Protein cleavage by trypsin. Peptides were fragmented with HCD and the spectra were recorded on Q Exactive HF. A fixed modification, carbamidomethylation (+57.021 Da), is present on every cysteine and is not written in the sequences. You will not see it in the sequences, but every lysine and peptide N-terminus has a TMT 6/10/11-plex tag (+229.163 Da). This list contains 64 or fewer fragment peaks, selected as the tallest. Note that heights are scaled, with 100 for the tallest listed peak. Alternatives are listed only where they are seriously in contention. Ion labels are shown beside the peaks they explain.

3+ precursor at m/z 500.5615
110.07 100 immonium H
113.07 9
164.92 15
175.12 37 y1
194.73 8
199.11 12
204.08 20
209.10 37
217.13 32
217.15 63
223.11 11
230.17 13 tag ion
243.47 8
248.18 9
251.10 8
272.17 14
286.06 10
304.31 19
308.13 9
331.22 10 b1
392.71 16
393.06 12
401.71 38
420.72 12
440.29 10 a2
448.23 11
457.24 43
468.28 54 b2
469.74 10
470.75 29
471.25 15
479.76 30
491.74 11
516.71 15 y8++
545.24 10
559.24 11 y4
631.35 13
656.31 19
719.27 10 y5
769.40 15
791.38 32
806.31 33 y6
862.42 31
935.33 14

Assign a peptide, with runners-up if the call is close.
THPESCSHCR (99%)

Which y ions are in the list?
y1, y4, y5, y6 and y8.

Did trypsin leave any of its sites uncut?
None were missed.

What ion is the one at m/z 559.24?
It is y4 at m/z 559.24: the last 4 residues (SHCR), charge 1+.

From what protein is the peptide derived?
KIAA1328 homolog (Kiaa1328, A0A8I6G470), residues 415 to 424.